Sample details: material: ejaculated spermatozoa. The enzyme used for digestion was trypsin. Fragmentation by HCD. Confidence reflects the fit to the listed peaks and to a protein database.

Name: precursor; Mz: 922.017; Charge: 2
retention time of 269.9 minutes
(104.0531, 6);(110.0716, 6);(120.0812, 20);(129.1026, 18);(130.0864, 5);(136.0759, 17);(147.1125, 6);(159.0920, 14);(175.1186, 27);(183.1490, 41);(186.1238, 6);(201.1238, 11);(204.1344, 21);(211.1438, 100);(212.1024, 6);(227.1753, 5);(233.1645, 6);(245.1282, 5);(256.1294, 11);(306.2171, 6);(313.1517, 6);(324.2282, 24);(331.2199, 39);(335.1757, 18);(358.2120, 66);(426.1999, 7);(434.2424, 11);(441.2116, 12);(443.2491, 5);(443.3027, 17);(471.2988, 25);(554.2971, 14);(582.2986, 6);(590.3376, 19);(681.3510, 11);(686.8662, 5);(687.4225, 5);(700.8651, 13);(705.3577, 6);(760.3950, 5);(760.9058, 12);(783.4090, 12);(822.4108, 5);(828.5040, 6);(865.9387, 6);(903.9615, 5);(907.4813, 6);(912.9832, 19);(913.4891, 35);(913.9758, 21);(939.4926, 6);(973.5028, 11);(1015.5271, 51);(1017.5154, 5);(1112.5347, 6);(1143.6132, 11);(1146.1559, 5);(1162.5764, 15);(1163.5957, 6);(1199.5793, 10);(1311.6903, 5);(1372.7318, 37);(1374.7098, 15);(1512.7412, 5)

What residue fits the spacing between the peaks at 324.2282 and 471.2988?
The difference is 147.0706, which corresponds to phenylalanine (F), residue mass 147.0684.

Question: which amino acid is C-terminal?
Lysine, written K.

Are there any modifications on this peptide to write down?
No modification to report.

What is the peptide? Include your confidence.
IPIFPLFPNVDGVVMGK - 99%

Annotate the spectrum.
immonium M 104.0531, immonium F 120.0812, y1-H2O 129.1026, y1-NH3 130.0864, y1 147.1125, a2 183.1490, y2-H2O 186.1238, y2 204.1344, b2 211.1438, internal PN 212.1024, internal FP 245.1282, b3-H2O 306.2171, b3 324.2282, y3 335.1757, internal PIF 358.2120, internal PNVD 426.1999, y4 434.2424, a4 443.3027, b4 471.2988, y6 590.3376, y13++ 686.8662, y7 705.3577, y14++ 760.3950, b7 828.5040, precursor-NH3++ 913.4891, y10 1015.5271, y11 1162.5764, y13 1372.7318

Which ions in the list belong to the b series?
b2, b3, b4 and b7.

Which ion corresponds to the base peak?
m/z 211.1438 is labelled b2, which refers to the first 2 residues (IP), charge 1+.